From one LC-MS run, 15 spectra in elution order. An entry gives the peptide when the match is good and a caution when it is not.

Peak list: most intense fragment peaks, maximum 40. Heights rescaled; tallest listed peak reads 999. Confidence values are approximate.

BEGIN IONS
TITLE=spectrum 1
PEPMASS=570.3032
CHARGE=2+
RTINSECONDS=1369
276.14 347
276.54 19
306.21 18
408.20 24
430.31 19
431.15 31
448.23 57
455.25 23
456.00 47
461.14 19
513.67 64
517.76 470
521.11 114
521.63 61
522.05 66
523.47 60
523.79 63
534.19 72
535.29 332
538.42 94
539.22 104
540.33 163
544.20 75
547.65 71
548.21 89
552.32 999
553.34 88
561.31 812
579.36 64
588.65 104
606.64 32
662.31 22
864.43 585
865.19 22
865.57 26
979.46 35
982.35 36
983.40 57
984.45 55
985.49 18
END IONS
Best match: (tmtpro)-SAAQSDTR (prob. 85%)
Modified residues: a TMTpro tag on the N-terminus; Precursor error: +1.4 ppm; Bonds covered: 3 of 7; Protein match: Dihydrolipoamide acetyltransferase component of pyruvate dehydrogenase complex (KY5_4122, A0A291QBG0); Residues whose order the peaks leave open: S1-A3, S5-D6, T7-R8
Fragment ions:
m/z 561.31: prec-H2O(2+)
m/z 864.43: b6
m/z 276.14: y2
m/z 534.19: b3
m/z 662.31: b4
m/z 461.14: y4-NH3

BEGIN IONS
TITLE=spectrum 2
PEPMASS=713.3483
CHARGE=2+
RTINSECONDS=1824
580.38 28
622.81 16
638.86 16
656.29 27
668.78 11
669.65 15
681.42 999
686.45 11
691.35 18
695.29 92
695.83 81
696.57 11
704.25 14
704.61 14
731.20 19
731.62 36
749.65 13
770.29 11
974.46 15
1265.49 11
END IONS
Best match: (tmtpro)-M(ox)C(cam)GTPAAGNAR (prob. 90%)
Modified residues: a TMTpro tag on the N-terminus, oxidation on M1 and carbamidomethylation on C2; Precursor error: -0.3 ppm; Bonds covered: 1 of 10; Protein match: D-alanyl-D-alanine carboxypeptidase (KY5_3125c, A0A291Q9J2); Residues whose order the peaks leave open: M1-T4, P5-R11
Fragment ions:
m/z 656.29: y7

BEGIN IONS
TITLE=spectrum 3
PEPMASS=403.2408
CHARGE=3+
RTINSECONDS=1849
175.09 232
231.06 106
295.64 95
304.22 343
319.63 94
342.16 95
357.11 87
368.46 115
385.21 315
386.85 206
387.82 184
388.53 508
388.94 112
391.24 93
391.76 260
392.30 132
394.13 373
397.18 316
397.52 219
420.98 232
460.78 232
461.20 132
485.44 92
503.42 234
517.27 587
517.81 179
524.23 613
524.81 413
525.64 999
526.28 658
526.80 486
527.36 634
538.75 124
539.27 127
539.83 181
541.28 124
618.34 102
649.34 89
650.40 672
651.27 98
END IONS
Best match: (tmtpro)-REGATTIR (prob. 45%); else (tmtpro)-RETGATIR (prob. 15%)
Fragment ions, assuming the first:
m/z 517.27: b7(2+)
m/z 175.09: y1
m/z 460.78: b6(2+)
m/z 397.52: prec-H2O(3+)
m/z 618.34: y6
m/z 295.64: b2(2+)

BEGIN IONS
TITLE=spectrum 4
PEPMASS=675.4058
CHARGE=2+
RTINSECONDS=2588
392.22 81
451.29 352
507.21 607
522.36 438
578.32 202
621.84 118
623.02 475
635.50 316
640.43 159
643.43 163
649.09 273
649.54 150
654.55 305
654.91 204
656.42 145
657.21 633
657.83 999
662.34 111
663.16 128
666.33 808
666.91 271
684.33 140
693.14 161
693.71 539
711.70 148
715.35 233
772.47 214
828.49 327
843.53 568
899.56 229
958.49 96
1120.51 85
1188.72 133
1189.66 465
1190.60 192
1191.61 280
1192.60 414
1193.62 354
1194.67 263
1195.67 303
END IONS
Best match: (tmtpro)-SDAHLAK(tmtpro) (prob. 99%)
Modified residues: a TMTpro tag on the N-terminus and a TMTpro tag on K7; Precursor error: +0.8 ppm; Bonds covered: 6 of 6; Protein match: Methylmalonyl-CoA mutase (KY5_0405, A0A291Q1M1); Residues whose order the peaks leave open: none
Fragment ions:
m/z 666.33: prec-H2O(2+)
m/z 507.21: b2
m/z 843.53: y5
m/z 522.36: y2
m/z 451.29: y1
m/z 828.49: b5
m/z 635.50: y3
m/z 715.35: b4
m/z 899.56: b6
m/z 772.47: y4
m/z 578.32: b3
m/z 958.49: y6
m/z 392.22: b1

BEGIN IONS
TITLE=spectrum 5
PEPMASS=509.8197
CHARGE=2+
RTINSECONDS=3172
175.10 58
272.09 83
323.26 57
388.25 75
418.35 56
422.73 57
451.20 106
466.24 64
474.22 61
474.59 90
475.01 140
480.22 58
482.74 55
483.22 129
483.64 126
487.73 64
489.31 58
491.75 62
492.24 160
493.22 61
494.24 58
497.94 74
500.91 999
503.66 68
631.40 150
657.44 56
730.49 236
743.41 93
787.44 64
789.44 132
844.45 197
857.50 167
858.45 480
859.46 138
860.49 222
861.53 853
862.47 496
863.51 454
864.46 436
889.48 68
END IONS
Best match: (tmtpro)-GLGVVGGR (prob. 99%)
Modified residues: a TMTpro tag on the N-terminus; Precursor error: -0.7 ppm; Bonds covered: 5 of 7; Protein match: Lon protease (lon, A0ABY3WGJ4); Residues whose order the peaks leave open: L2-V4
Fragment ions:
m/z 500.91: prec-H2O(2+)
m/z 730.49: b5
m/z 844.45: b7
m/z 631.40: b4
m/z 272.09: y3-NH3
m/z 388.25: y4
m/z 787.44: b6
m/z 175.10: y1
m/z 657.44: y7

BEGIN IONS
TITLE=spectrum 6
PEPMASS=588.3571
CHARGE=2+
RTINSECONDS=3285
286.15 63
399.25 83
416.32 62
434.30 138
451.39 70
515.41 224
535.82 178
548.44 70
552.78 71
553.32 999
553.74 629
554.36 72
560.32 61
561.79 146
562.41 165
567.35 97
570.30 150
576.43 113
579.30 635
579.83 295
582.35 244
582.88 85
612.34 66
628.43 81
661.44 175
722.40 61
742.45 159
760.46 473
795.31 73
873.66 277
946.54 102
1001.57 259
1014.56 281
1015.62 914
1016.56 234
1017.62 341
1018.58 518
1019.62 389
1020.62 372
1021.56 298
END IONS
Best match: (tmtpro)-ENLVIQR (prob. 99%)
Modified residues: a TMTpro tag on the N-terminus; Precursor error: +0.2 ppm; Bonds covered: 6 of 6; Protein match: Putative sporulation protein K (KY5_0841, A0A291Q2A6); Residues whose order the peaks leave open: none
Fragment ions:
m/z 579.30: prec-H2O(2+)
m/z 760.46: b4
m/z 873.66: b5
m/z 1001.57: b6
m/z 515.41: y4
m/z 661.44: b3
m/z 742.45: y6
m/z 434.30: b1
m/z 399.25: y3-NH3
m/z 628.43: y5
m/z 548.44: b2
m/z 286.15: y2-NH3
m/z 416.32: y3

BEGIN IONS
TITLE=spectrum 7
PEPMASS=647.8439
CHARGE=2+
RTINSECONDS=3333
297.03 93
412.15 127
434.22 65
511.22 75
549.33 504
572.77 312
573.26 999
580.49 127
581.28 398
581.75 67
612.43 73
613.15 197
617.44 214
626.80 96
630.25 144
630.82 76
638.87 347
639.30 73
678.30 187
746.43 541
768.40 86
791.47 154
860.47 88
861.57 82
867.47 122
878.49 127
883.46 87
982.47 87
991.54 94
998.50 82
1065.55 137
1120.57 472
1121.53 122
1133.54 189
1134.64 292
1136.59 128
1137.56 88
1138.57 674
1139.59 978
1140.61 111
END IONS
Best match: (tmtpro)-EDEISLER (prob. 99%)
Modified residues: a TMTpro tag on the N-terminus; Precursor error: -0.3 ppm; Bonds covered: 7 of 7; Protein match: Phosphoenolpyruvate synthase (KY5_0070, A0A291Q0Q6); Residues whose order the peaks leave open: none
Fragment ions:
m/z 746.43: y6
m/z 549.33: b2
m/z 1120.57: b7
m/z 638.87: prec-H2O(2+)
m/z 617.44: y5
m/z 678.30: b3
m/z 791.47: b4
m/z 878.49: b5
m/z 1121.53: b7 isotope
m/z 991.54: b6
m/z 860.47: b5-H2O
m/z 434.22: b1

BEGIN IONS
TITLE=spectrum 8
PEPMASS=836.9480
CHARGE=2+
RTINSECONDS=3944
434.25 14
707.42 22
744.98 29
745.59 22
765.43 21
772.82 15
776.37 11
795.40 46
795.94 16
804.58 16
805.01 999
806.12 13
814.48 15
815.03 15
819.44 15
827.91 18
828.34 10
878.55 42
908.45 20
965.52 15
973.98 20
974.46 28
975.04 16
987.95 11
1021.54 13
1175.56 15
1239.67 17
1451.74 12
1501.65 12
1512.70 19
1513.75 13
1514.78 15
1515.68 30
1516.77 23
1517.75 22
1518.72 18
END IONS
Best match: (tmtpro)-EM(ox)ALLPYTSTAR (prob. 90%)
Modified residues: a TMTpro tag on the N-terminus and oxidation on M2; Precursor error: -0.7 ppm; Bonds covered: 2 of 11; Protein match: Small ribosomal subunit protein bS18 (rpsR, A0A291QC60); Residues whose order the peaks leave open: E1-L4, P6-R12
Fragment ions:
m/z 795.40: y7
m/z 878.55: b5
m/z 765.43: b4
m/z 908.45: y8

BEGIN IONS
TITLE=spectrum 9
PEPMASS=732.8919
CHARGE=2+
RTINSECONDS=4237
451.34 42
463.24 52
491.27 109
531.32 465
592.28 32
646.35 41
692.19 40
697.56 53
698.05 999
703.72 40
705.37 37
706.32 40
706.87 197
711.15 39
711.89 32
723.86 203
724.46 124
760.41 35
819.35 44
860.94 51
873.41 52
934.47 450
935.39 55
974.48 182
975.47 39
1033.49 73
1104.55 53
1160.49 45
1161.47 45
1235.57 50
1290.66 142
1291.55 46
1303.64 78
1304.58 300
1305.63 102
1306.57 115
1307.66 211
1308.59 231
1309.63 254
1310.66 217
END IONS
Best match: (tmtpro)-WTLNDVAGER (prob. 99%)
Modified residues: a TMTpro tag on the N-terminus; Precursor error: -0.1 ppm; Bonds covered: 9 of 9; Protein match: Putative oxidoreductase/Short-chain dehydrogenase (KY5_2549, A0A291Q7U7); Residues whose order the peaks leave open: none
Fragment ions:
m/z 531.32: y5
m/z 934.47: b5
m/z 723.86: prec-H2O(2+)
m/z 974.48: y9
m/z 1290.66: b9
m/z 491.27: b1
m/z 1033.49: b6
m/z 935.39: b5 isotope
m/z 1104.55: b7
m/z 873.41: y8
m/z 463.24: a1
m/z 1291.55: b9 isotope
m/z 1161.47: b8
m/z 819.35: b4
m/z 646.35: y6
m/z 975.47: y9 isotope
m/z 705.37: b3
m/z 760.41: y7
m/z 592.28: b2

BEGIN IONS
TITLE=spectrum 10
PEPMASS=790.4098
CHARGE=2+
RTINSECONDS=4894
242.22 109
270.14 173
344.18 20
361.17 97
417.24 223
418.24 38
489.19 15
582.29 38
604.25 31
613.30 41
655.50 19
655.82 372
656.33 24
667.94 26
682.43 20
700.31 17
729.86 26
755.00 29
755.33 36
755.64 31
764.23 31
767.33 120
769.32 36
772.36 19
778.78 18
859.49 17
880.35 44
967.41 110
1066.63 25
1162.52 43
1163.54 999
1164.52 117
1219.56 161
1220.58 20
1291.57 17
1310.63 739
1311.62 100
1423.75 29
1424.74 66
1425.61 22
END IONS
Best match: (tmtpro)-LGWAAAETDWR (prob. 60%)
Fragment ions:
m/z 1219.56: b9
m/z 361.17: y2
m/z 1162.52: y10
m/z 1220.58: b9 isotope
m/z 344.18: y2-NH3

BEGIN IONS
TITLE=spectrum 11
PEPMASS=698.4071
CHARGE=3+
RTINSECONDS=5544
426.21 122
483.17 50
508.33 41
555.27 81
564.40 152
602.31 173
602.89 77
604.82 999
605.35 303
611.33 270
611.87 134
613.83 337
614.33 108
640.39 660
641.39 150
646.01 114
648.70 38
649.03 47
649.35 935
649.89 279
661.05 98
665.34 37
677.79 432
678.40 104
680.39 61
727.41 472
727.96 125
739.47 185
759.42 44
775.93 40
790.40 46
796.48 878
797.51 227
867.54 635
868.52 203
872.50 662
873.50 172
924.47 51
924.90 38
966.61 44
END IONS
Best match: (tmtpro)-YYAGLPGTVAGVPALIAR (prob. 90%)
Modified residues: a TMTpro tag on the N-terminus; Precursor error: -0.5 ppm; Bonds covered: 9 of 17; Protein match: Aminomethyltransferase (gcvT, A0A291QGS8); Residues whose order the peaks leave open: Y1-G4, P6-T8, A14-I16, A17-R18
Fragment ions:
m/z 604.82: b9-H2O(2+)
m/z 649.35: b10(2+)
m/z 796.48: y8
m/z 872.50: b5
m/z 640.39: y6
m/z 867.54: y9
m/z 727.41: b12(2+)
m/z 677.79: b11(2+)
m/z 613.83: b9(2+)
m/z 611.33: y13(2+)
m/z 797.51: y8 isotope
m/z 868.52: y9 isotope
m/z 739.47: y7
m/z 602.31: y13-H2O(2+)
m/z 873.50: b5 isotope
m/z 564.40: b8(2+)
m/z 641.39: y6 isotope
m/z 924.47: b16(2+)
m/z 966.61: y10
m/z 759.42: b4
m/z 775.93: b13(2+)

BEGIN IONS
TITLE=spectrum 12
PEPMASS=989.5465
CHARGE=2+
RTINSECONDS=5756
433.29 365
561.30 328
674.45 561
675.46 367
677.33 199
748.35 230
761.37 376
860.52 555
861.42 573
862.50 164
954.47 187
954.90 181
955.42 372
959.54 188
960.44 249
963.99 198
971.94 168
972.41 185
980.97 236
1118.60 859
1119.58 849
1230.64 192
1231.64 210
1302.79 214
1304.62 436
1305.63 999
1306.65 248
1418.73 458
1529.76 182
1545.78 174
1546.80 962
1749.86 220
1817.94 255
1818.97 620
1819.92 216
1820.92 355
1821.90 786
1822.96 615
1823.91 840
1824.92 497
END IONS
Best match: (tmtpro)-QQLWGTVLAC(cam)AIASR (prob. 99%)
Modified residues: a TMTpro tag on the N-terminus and carbamidomethylation on C10; Precursor error: -0.3 ppm; Bonds covered: 8 of 14; Protein match: Alkyl hydroperoxide reductase AhpD (ahpD, A0A291QFF7); Residues whose order the peaks leave open: G5-T6, C10-R15
Fragment ions:
m/z 1118.60: y11
m/z 861.42: y8
m/z 674.45: b3
m/z 860.52: b4
m/z 1304.62: y12
m/z 433.29: b1
m/z 561.30: b2
m/z 960.44: y9
m/z 748.35: y7
m/z 677.33: y6
m/z 1230.64: b8
m/z 1545.78: y14
m/z 862.50: y8 isotope

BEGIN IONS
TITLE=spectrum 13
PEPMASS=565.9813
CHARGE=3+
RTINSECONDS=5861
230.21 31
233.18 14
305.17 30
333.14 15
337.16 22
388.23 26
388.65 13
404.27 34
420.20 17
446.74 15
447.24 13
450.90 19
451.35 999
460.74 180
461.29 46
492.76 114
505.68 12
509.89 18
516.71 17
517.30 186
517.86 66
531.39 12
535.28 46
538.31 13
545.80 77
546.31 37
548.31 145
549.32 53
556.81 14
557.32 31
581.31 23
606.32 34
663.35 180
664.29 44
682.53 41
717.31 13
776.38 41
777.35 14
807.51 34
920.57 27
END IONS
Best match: (tmtpro)-LLM(ox)ELLGADSSAR (prob. 99%)
Modified residues: a TMTpro tag on the N-terminus and oxidation on M3; Precursor error: +1.4 ppm; Bonds covered: 7 of 12; Protein match: Phosphate transport regulator (KY5_3814c, A0A291QB18); Residues whose order the peaks leave open: L1-L2, M3-E4, D9-S10, S11-R13
Fragment ions:
m/z 517.30: y5-H2O or b6(2+)
m/z 460.74: b5(2+)
m/z 663.35: y7
m/z 545.80: b7(2+)
m/z 535.28: y5
m/z 664.29: y7 isotope
m/z 682.53: b10(2+)
m/z 776.38: y8
m/z 807.51: b4
m/z 606.32: y6
m/z 920.57: b5
m/z 581.31: b8(2+)
m/z 777.35: y8 isotope
m/z 531.39: b2

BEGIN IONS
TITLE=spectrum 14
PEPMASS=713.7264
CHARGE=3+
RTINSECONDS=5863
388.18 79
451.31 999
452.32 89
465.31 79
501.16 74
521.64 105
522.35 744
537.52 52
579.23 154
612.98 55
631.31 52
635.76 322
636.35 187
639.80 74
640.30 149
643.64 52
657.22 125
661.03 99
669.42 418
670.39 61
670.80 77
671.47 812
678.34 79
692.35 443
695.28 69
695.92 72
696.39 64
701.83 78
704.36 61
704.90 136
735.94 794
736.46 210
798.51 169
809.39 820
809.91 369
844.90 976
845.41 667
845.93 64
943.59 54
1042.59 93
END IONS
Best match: (tmtpro)-NSM(ox)YLLDLAEFAK(tmtpro) (prob. 90%)
Modified residues: a TMTpro tag on the N-terminus, oxidation on M3 and a TMTpro tag on K13; Precursor error: -0.2 ppm; Bonds covered: 7 of 12; Protein match: Uncharacterized protein (KY5_4213, A0A291QBZ8); Residues whose order the peaks leave open: N1-L6
Fragment ions:
m/z 451.31: y1
m/z 844.90: b12(2+)
m/z 809.39: b11(2+)
m/z 671.47: b9(2+)
m/z 735.94: b10(2+)
m/z 522.35: y2
m/z 669.42: y3
m/z 635.76: b8(2+)
m/z 798.51: y4
m/z 579.23: b7(2+)
m/z 521.64: b6(2+)
m/z 1042.59: b6
m/z 452.32: y1 isotope
m/z 670.39: y3 isotope

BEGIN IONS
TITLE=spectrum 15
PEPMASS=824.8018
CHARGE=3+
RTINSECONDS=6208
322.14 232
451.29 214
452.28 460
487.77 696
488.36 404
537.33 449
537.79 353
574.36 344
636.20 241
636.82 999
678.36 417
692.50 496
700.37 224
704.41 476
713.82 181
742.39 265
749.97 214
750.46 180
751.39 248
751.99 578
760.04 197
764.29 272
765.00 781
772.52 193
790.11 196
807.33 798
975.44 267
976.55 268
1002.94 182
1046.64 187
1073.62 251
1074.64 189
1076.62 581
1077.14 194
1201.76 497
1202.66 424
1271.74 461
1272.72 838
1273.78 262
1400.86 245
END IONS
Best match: (tmtpro)-GVISGQGAVQPGAAGLLEQIFR (prob. 90%)
Modified residues: a TMTpro tag on the N-terminus; Precursor error: +0.6 ppm; Bonds covered: 8 of 21; Protein match: DUF3710 domain-containing protein (KY5_5998, A0A291QHM4); Residues whose order the peaks leave open: G1-I3, S4-V9, P11-G12, G15-L17, E18-I20, F21-R22
Fragment ions:
m/z 636.82: y12(2+)
m/z 1201.76: b10
m/z 692.50: y5
m/z 1271.74: y12
m/z 1202.66: b10 isotope
m/z 678.36: b12(2+)
m/z 488.36: y8(2+)
m/z 574.36: b3
m/z 975.44: y8
m/z 1073.62: b9
m/z 322.14: y2
m/z 700.37: y13(2+) or b5-H2O
m/z 1074.64: b9 isotope
m/z 1046.64: y9
m/z 713.82: b13(2+)

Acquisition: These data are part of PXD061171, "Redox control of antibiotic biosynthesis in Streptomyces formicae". In terms of species, the sample is from Streptomyces formicae. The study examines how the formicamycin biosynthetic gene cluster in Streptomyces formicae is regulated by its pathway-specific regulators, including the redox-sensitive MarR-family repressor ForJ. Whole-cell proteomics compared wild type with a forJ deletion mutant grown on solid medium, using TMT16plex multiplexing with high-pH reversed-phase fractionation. The sample: material: whole-cell biomass; medium: SFM agar; time: 5 days growth. The digest was prepared with trypsin. The instrument in this experiment was Orbitrap Eclipse; ions were fragmented by CID. MS2 resolution: low (0.5 m/z tolerance).